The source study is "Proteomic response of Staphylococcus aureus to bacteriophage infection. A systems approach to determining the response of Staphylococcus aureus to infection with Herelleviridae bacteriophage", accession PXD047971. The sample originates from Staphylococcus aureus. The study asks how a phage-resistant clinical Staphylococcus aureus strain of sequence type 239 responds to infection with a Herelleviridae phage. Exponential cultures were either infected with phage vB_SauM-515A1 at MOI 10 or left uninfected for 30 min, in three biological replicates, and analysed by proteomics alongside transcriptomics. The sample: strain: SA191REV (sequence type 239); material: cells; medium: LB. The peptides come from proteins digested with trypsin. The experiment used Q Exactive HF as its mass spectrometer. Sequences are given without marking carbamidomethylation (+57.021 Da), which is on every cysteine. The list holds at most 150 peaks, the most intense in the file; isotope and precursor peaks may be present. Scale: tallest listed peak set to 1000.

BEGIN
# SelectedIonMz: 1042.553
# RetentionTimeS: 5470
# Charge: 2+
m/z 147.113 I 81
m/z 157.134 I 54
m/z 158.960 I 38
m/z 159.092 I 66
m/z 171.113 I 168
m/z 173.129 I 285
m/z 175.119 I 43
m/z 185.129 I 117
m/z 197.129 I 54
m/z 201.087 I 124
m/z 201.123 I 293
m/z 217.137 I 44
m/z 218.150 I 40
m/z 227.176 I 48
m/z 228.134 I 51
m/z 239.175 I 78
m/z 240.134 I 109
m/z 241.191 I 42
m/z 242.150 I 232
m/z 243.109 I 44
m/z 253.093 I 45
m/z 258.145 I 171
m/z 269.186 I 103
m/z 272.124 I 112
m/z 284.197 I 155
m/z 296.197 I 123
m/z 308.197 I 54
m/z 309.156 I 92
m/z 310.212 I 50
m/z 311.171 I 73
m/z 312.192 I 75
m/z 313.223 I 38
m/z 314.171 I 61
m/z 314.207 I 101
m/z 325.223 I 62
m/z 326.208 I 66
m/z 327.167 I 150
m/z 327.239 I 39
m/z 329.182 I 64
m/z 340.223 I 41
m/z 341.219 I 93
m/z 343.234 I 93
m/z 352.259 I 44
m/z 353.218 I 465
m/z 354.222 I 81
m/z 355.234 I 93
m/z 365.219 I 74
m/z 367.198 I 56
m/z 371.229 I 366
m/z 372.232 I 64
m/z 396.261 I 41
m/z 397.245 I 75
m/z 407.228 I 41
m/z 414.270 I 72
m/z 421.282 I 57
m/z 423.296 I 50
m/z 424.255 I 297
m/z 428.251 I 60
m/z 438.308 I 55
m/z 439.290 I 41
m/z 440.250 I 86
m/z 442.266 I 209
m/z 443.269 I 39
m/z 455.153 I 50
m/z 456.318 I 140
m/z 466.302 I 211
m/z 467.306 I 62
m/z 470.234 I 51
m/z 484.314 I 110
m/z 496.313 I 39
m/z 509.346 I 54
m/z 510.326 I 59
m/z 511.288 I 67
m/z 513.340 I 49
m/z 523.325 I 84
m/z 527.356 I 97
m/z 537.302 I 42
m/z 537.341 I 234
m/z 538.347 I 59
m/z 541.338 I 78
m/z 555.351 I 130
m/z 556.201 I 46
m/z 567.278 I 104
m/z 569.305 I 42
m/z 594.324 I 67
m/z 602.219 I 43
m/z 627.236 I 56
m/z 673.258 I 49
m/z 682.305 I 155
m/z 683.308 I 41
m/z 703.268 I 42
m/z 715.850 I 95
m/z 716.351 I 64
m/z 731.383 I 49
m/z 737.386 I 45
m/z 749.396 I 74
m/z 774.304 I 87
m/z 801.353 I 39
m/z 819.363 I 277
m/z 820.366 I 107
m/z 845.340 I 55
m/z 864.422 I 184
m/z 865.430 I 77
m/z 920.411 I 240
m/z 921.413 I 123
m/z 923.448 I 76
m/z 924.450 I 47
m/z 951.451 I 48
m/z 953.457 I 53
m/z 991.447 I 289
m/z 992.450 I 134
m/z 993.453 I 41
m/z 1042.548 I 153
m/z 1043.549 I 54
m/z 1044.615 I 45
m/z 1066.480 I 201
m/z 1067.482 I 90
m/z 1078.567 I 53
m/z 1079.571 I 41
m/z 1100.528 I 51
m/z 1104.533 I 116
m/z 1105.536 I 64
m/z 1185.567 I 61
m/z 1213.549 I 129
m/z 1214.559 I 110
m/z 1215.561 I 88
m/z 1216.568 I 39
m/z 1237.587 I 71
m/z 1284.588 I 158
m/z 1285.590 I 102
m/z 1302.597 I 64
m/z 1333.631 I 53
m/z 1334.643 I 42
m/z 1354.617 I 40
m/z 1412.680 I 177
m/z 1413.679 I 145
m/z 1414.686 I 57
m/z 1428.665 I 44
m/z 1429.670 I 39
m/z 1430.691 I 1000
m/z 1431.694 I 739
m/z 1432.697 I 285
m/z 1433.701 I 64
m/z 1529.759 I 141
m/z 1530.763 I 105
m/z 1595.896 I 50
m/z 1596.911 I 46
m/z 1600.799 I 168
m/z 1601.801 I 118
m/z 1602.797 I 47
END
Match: SLLGIAVPTQIATHDSDFAK
Confidence: 99%
Other candidates: -
Elemental formula: C93H150N24O30 | Explained intensity: 60% | Cleavages seen: 16 of 19
Peak labels:
147.113	y(1)
171.113	int. LG
173.129	a(2)
197.129	int. VP
201.123	b(2)
218.150	y(2)
227.176	int. LL
242.150	int. QI
253.093	int. HD
284.197	int. LLG
296.197	b(3)-H2O
309.156	int. PTQ-H2O
314.207	b(3)
327.167	int. PTQ
341.219	int. GIAV
343.234	a(4)
353.218	b(4)-H2O
354.222	b(4)-H2O 13C
355.234	int. LGIA
365.219	y(3)
371.229	b(4)
372.232	b(4) 13C
440.250	int. PTQI
455.153	int. HDSD
456.318	a(5)
466.302	b(5)-H2O
467.306	b(5)-H2O 13C
484.314	b(5)
511.288	int. PTQIA
527.356	a(6)
537.341	b(6)-H2O
538.347	b(6)-H2O 13C
555.351	b(6)
567.278	y(5)
682.305	y(6)
683.308	y(6) 13C
715.850	y(13)^2+
716.351	y(13)^2+ 13C
801.353	y(7)-H2O
819.363	y(7)
820.366	y(7) 13C
920.411	y(8)
921.413	y(8) 13C
991.447	y(9)
992.450	y(9) 13C
993.453	y(9) 13C2
1104.533	y(10)
1105.536	y(10) 13C
1333.631	y(12)
1334.643	y(12) 13C
1412.680	y(13)-H2O
1413.679	y(13)-H2O 13C
1414.686	y(13)-H2O 13C2
1430.691	y(13)
1431.694	y(13) 13C
1432.697	y(13) 13C2
1433.701	y(13) 13C3
1529.759	y(14)
1530.763	y(14) 13C
1600.799	y(15)
1601.801	y(15) 13C
1602.797	y(15) 13C2
Probably co-isolated: IAEAEAAGADYVGEAEYVQK (2+, m/z 1042.49): b(2) 185.129, b(3) 314.171, y(4) 537.302, y(6) 737.386, y(8) 923.448, y(13) 1428.665